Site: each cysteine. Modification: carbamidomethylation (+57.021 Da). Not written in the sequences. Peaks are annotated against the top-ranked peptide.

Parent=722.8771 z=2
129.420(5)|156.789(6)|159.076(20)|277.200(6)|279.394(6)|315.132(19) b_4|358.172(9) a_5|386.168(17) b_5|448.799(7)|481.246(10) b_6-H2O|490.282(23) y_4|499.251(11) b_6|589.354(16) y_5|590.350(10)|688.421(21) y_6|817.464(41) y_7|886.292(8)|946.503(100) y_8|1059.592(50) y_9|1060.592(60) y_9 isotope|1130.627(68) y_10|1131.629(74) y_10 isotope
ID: AGN[+0.9840]AALEEVVMALR, probability 0.95
Calculated mass: 1443.7392 Da | Backbone bonds with an ion: 7 of 13 | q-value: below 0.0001 | Measured neutral mass: 1443.740 Da | Residues whose order the peaks leave open: A1-A4, M11-R14

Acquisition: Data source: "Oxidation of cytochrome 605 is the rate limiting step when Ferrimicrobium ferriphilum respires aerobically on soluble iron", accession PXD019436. Material from Ferrimicrobium acidiphilum DSM 19497 was analysed. Digestion enzyme: trypsin. Fragmentation: HCD; instrument: Orbitrap Fusion.